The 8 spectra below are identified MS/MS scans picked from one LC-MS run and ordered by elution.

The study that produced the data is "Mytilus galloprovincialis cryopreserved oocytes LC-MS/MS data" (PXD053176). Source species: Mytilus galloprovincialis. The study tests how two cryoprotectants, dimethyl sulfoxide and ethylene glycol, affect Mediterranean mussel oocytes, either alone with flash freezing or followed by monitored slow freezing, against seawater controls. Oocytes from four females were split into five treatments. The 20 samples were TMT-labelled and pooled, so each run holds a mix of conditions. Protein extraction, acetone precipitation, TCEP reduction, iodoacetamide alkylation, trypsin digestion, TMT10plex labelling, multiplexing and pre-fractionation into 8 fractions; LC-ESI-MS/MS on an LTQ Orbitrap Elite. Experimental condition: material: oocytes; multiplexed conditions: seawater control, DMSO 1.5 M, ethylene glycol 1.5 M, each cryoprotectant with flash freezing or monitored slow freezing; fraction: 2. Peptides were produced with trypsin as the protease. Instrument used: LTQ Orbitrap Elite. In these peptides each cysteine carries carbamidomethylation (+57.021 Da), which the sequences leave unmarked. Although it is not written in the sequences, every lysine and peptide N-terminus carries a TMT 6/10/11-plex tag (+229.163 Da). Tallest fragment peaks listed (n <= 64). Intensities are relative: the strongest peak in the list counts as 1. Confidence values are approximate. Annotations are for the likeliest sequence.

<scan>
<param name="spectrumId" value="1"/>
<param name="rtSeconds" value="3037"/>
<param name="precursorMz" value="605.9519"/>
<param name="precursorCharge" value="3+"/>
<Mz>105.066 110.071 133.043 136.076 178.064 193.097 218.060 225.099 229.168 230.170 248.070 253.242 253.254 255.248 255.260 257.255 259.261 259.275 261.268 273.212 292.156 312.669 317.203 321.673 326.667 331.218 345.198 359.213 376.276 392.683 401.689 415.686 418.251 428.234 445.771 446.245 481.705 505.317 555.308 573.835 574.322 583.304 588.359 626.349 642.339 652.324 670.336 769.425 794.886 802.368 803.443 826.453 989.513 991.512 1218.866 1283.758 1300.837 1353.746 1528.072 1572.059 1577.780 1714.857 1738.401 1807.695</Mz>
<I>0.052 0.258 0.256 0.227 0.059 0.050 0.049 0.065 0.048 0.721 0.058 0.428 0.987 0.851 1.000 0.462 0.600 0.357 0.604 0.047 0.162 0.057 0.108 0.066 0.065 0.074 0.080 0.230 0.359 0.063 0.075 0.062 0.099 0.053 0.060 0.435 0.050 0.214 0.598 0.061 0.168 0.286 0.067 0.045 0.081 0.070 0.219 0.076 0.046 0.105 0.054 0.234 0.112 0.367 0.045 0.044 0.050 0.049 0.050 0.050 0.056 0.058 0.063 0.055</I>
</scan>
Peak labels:
- 376.276: y1 +K
- 505.317: y2 +E
- 769.425: y4 +YT
- 826.453: y5 +G
- 359.213: b1 +E
- 446.245: b2 +S
- 583.304: b3 +H
- 292.156: b3 2+
- 670.336: b4 +S
- 415.686: b5 2+ +C
- 588.359: y3-H2O
- 428.234: b2-H2O
- 652.324: b4-H2O
- 326.667: b4-H2O 2+
- 331.218: a1
- 418.251: a2
- 555.308: a3
- 642.339: a4
- 110.071: immonium H
- 133.043: immonium C(cam)
- 136.076: immonium Y
- 230.170: whole tag
Putative peptide: ESHSCCGYTEK
Estimated confidence: confident
Mass error: +0.3 ppm | Bonds covered: 9 of 10 | Organism: Mytilus galloprovincialis

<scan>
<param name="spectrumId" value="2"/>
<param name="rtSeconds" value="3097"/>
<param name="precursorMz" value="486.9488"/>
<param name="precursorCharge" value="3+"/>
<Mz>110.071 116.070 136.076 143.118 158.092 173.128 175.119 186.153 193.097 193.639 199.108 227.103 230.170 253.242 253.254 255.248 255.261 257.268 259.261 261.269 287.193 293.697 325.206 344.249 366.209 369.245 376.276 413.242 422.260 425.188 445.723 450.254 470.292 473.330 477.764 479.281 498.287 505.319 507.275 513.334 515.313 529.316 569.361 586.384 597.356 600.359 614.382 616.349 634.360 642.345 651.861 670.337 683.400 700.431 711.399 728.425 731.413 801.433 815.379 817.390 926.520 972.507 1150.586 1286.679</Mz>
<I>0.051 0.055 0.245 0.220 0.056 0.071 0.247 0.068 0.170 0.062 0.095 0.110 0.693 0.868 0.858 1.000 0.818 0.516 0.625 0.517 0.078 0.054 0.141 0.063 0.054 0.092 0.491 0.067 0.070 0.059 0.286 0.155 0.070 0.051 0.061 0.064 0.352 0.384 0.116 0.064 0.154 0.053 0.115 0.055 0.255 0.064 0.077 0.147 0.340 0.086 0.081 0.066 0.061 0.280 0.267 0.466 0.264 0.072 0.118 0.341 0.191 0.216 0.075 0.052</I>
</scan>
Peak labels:
- 376.276: y1 +K
- 505.319: y2 +E
- 634.360: y3 +E
- 731.413: y4 +P
- 366.209: y4 2+
- 193.639: b1 2+ +R
- 515.313: b2 +E
- 614.382: b3 +V
- 728.425: b4 +N
- 413.242: b5 2+ +P
- 477.764: b6 2+ +E
- 616.349: y3-H2O
- 926.520: y6-H2O
- 498.287: b2-NH3
- 597.356: b3-NH3
- 711.399: b4-NH3
- 586.384: a3
- 700.431: a4
- 230.170: whole tag
Putative peptide: REVNPEEK
Estimated confidence: confident
Mass error: +0.1 ppm | Bonds covered: 7 of 7 | Organism: Mytilus galloprovincialis

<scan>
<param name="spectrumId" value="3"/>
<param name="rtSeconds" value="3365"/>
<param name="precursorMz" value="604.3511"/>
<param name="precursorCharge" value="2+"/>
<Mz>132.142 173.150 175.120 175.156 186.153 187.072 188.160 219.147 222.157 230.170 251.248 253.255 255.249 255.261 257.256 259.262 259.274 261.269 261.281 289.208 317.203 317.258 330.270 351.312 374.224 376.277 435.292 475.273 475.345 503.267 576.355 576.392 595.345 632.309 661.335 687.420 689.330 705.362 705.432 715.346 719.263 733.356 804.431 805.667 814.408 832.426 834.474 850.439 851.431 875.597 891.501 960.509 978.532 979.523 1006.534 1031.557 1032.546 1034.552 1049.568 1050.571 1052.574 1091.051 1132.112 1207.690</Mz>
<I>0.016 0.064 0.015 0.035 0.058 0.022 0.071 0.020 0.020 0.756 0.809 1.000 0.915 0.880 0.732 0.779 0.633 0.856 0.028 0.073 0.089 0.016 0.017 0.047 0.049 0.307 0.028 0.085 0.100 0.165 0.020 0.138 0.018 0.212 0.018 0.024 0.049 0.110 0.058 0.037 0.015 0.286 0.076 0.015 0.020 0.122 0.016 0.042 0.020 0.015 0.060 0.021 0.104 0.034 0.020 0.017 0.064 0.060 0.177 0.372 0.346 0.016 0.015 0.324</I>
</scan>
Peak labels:
- 376.277: y1 +K
- 475.345: y2 +V
- 576.392: y3 +T
- 705.432: y4 +E
- 834.474: y5 +E
- 891.501: y6 +G
- 317.203: b1 +S
- 374.224: b2 +G
- 503.267: b3 +E
- 632.309: b4 +E
- 733.356: b5 +T
- 832.426: b6 +V
- 687.420: y4-H2O
- 715.346: b5-H2O
- 814.408: b6-H2O
- 289.208: a1
- 475.273: a3
- 705.362: a5
- 804.431: a6
- 595.345: p-H2O 2+
- 1207.690: p
- 230.170: whole tag
Putative peptide: SGEETVK
Estimated confidence: confident
Mass error: +1.2 ppm | Bonds covered: 6 of 6 | Organism: Mytilus galloprovincialis

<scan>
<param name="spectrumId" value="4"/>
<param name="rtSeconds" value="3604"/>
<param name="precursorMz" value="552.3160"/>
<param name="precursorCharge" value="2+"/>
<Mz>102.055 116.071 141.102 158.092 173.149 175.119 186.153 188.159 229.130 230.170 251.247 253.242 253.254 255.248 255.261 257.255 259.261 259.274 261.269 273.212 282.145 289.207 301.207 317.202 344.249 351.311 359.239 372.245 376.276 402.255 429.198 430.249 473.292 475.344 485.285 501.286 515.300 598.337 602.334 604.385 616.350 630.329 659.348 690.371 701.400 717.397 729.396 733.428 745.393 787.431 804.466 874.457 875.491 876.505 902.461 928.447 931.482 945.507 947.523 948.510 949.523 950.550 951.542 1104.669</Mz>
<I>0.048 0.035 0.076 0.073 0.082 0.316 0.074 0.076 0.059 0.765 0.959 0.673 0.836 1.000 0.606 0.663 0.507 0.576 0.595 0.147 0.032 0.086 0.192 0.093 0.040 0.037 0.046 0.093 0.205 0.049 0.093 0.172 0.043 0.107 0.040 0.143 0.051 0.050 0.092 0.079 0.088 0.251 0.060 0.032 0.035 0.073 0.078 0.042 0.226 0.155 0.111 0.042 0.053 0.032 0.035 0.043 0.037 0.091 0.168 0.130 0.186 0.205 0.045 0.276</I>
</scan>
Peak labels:
- 175.119: y1 +R
- 359.239: y3 +IA
- 690.371: y6 +TTE
- 787.431: y7 +P
- 317.202: b1 +S
- 515.300: b3 +PT
- 616.350: b4 +T
- 745.393: b5 +E
- 158.092: y1-NH3
- 229.130: y2-NH3
- 598.337: b4-H2O
- 289.207: a1
- 717.397: a5
- 102.055: immonium E
- 230.170: whole tag
Putative peptide: SPTTEIAR
Estimated confidence: probable
Mass error: -1.0 ppm | Bonds covered: 6 of 7 | Organism: Mytilus galloprovincialis

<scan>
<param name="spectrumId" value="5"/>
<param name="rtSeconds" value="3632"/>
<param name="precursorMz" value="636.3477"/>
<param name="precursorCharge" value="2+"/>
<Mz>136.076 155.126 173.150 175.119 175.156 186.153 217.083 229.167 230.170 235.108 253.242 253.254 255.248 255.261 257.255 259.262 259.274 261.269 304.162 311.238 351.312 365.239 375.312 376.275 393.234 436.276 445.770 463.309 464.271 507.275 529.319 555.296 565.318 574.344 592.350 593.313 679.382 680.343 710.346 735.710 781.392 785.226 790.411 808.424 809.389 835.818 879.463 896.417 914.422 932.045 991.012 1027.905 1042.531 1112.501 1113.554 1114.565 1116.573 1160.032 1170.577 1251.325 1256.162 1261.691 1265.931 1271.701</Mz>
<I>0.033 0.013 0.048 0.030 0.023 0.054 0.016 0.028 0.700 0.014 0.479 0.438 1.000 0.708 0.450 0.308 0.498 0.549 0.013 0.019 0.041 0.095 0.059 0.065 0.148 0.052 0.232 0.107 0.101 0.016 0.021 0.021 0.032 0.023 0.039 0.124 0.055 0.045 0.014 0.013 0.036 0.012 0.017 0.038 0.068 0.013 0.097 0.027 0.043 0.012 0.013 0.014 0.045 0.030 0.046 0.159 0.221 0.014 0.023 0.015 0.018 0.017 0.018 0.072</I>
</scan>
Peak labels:
- 376.275: y1 +K
- 463.309: y2 +S
- 592.350: y3 +E
- 679.382: y4 +S
- 808.424: y5 +E
- 879.463: y6 +A
- 393.234: b1 +Y
- 464.271: b2 +A
- 593.313: b3 +E
- 680.343: b4 +S
- 809.389: b5 +E
- 896.417: b6 +S
- 574.344: y3-H2O
- 790.411: y5-H2O
- 365.239: a1
- 436.276: a2
- 565.318: a3
- 781.392: a5
- 136.076: immonium Y
- 230.170: whole tag
Putative peptide: YAESESK
Estimated confidence: probable
Mass error: -0.2 ppm | Bonds covered: 6 of 6 | Organism: Mytilus galloprovincialis

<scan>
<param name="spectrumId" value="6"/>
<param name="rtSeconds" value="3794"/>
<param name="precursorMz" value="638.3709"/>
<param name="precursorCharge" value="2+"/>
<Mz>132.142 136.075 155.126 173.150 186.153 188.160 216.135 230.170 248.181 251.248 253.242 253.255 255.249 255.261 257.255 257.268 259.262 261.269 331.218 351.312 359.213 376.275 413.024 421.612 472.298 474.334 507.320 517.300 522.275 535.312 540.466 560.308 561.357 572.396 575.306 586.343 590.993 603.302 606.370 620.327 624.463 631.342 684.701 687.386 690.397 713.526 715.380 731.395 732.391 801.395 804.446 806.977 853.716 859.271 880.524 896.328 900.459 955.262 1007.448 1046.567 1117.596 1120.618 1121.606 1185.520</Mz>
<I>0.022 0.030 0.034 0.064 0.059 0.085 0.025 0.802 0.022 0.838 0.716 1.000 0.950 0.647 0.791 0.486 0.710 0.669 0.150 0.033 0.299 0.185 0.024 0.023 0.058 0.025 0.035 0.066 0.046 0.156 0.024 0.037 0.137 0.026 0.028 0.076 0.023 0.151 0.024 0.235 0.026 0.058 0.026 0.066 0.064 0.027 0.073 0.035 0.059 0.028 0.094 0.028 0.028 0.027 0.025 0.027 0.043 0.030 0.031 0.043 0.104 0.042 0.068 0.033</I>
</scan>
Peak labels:
- 376.275: y1 +K
- 561.357: y3 +GQ
- 690.397: y4 +E
- 804.446: y5 +N
- 359.213: b1 +E
- 472.298: b2 +I
- 586.343: b3 +N
- 715.380: b4 +E
- 900.459: b6 +GQ
- 331.218: a1
- 687.386: a4
- 230.170: whole tag
Putative peptide: EINEGQK
Estimated confidence: probable
Mass error: +2.8 ppm | Bonds covered: 5 of 6 | Organism: Mytilus galloprovincialis

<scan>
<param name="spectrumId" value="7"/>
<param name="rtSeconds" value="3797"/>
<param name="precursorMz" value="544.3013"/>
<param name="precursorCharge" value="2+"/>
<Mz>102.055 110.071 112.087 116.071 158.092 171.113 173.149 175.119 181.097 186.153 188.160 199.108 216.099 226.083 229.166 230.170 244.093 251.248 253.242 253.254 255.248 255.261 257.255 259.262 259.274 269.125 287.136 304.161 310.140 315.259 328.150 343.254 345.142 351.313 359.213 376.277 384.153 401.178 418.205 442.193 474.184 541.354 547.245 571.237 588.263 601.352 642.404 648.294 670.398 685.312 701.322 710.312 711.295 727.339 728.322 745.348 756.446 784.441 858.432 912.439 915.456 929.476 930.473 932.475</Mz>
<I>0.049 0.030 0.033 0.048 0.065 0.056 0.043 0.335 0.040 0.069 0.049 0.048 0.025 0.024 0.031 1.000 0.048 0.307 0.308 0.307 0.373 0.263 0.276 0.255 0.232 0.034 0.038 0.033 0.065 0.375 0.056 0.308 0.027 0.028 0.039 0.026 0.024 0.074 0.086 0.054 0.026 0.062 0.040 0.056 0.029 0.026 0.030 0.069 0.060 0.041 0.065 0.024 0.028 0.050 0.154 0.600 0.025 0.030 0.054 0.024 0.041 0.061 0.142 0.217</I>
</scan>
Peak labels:
- 175.119: y1 +R
- 304.161: y2 +E
- 418.205: y3 +N
- 547.245: y4 +E
- 648.294: y5 +T
- 745.348: y6 +P
- 343.254: b1 +I
- 541.354: b3 +PT
- 670.398: b4 +E
- 784.441: b5 +N
- 158.092: y1-NH3
- 287.136: y2-NH3
- 401.178: y3-NH3
- 727.339: y6-H2O
- 728.322: y6-NH3
- 315.259: a1
- 642.404: a4
- 756.446: a5
- 310.140: int(PTE-H2O)
- 328.150: int(PTE)
- 345.142: int(TEN)
- 442.193: int(PTEN)
- 474.184: int(TENE)
- 571.237: int(PTENE)
- 102.055: immonium E
- 112.087: immonium R-NH3
- 230.170: whole tag
Putative peptide: IPTENER
Estimated confidence: confident
Mass error: +0.8 ppm | Bonds covered: 6 of 6 | Organism: Mytilus galloprovincialis

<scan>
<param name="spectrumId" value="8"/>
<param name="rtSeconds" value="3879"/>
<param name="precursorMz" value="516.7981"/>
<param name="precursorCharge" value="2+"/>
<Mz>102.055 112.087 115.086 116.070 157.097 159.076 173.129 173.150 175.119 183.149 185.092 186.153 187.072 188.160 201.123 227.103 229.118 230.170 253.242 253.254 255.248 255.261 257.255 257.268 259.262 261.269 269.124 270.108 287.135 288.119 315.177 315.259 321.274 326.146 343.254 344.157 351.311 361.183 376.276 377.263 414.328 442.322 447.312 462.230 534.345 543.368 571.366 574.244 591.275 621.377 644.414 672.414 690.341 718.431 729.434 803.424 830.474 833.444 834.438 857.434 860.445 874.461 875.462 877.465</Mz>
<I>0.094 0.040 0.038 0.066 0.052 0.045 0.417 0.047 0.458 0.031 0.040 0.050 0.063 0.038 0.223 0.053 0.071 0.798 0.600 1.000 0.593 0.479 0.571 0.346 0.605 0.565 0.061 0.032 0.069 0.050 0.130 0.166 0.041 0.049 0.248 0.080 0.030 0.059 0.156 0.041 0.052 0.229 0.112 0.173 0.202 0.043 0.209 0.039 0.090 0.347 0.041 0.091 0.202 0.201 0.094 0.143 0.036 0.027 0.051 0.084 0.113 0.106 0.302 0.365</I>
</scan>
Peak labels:
- 175.119: y1 +R
- 361.183: y3 +GE
- 462.230: y4 +T
- 591.275: y5 +E
- 690.341: y6 +V
- 343.254: b1 +L
- 442.322: b2 +V
- 571.366: b3 +E
- 672.414: b4 +T
- 729.434: b5 +G
- 287.135: y2-NH3
- 344.157: y3-NH3
- 574.244: y5-NH3
- 315.259: a1
- 414.328: a2
- 543.368: a3
- 644.414: a4
- 102.055: immonium E
- 112.087: immonium R-NH3
- 230.170: whole tag
Putative peptide: LVETGER
Estimated confidence: confident
Mass error: +0.2 ppm | Bonds covered: 6 of 6 | Organism: Mytilus galloprovincialis